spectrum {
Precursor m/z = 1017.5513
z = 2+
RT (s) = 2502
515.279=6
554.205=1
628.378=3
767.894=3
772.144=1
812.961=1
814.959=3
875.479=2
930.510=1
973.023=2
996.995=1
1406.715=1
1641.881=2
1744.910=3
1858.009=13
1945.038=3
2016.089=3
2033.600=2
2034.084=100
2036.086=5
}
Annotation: y6 515.279, y7 +L 628.378, b14 1406.715, b18 1744.910, b19 +L 1858.009, b20 +S 1945.038, b20 2+ 973.023, parent 2034.084
Possible identities:
  VADALTKAVGHLDDLPGALSA: probable
PTMs: none
Formula: C89H148N24O30
Precursor mass error: +4.3 ppm
Intensity explained: 84%
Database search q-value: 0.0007
Order not shown by the fragments: V1-D14, P16-A18

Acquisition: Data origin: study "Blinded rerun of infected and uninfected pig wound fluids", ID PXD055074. Sample species: Sus scrofa domesticus. Conditions of this sample: material: wound fluid from dressing; time: 24 hours post infection (day 1); extract: endogenous peptides (30 kDa filtrate). The enzyme used for digestion was trypsin. Acquired on timsTOF HT.